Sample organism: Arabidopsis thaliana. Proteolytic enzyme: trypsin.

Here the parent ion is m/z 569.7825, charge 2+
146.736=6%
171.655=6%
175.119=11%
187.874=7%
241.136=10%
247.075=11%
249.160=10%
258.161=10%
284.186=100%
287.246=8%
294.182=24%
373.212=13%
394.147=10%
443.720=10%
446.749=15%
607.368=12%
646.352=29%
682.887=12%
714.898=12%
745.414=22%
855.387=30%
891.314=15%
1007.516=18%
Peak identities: 646.352: y5, 745.414: y6, 1007.516: y8, 446.749: y7++, 373.212: y6++, 247.075: b2, 175.119: y1, 394.147: b3
Call: MDFVDDKLR
Conf.: high
Modifications: none; Molecular formula: C49H79N13O16S; Theoretical neutral mass: 1137.5488 Da; Precursor mass error: +1.4 ppm; Share of listed intensity explained: 32%; Backbone bonds with an ion: 5 of 8